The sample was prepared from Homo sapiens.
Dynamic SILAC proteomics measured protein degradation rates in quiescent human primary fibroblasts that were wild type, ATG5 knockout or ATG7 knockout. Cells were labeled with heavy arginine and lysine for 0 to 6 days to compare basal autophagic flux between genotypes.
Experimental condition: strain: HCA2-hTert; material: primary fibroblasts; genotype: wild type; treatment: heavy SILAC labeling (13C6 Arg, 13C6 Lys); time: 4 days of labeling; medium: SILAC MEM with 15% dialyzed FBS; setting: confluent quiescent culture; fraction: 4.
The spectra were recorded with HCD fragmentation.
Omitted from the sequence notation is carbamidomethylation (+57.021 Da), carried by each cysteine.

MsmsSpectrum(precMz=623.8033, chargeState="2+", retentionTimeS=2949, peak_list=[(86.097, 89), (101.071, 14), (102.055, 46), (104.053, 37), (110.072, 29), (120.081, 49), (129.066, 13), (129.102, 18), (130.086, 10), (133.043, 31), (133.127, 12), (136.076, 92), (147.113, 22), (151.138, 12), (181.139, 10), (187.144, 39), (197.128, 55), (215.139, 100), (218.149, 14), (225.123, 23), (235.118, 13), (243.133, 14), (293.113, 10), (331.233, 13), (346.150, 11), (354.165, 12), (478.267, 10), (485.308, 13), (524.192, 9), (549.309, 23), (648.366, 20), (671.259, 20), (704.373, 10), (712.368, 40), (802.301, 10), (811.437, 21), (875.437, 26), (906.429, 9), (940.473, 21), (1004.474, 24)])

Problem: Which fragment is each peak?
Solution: 215.139: a_2, 136.076: Imm-Y, 86.097: Imm-L/I, 102.055: a_1, 712.368: y_6, 104.053: Imm-M, 875.437: y_7, 1004.474: y_8, 225.123: b_2-H2O, 549.309: y_5, 147.113: y_1, 811.437: y_7-CH4SO, 940.473: y_8-CH4SO, 648.366: y_6-CH4SO, 129.102: y_1-H2O, 218.149: y_2, 243.133: b_2, 485.308: y_5-CH4SO, 331.233: y_3, 354.165: b_3-H2O, 478.267: y_4, 130.086: y_1-NH3, 293.113: internal-EY

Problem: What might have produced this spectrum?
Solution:
1. EIEYYAM(+15.99)LAK, 0.99

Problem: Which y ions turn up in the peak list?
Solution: y1, y2, y3, y4, y5, y6, y7 and y8.

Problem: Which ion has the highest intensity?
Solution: m/z 215.139 is a_2: the first 2 residues (EI), charge 1+, minus CO.